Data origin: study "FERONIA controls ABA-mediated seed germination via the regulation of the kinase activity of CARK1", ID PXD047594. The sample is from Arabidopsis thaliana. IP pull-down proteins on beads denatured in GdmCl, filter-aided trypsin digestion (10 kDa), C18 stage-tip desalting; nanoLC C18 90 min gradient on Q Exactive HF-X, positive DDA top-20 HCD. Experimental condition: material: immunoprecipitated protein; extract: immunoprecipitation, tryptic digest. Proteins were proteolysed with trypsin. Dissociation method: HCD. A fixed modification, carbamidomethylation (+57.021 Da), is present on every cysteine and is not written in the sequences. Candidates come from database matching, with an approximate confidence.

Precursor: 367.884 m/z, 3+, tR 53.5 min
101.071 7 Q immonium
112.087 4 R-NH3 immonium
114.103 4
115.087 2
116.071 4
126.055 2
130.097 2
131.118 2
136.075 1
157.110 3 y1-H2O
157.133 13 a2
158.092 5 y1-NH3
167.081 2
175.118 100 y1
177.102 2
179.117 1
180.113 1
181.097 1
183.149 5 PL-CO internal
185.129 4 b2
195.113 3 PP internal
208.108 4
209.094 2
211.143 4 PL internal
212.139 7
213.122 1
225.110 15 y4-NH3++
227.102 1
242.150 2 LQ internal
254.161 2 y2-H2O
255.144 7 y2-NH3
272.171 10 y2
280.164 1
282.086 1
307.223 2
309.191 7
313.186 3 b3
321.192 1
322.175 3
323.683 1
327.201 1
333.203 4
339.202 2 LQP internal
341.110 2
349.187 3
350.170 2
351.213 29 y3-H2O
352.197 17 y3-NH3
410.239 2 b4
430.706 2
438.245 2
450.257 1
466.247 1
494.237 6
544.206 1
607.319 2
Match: ALQPLLN(-nh3)PPR 35%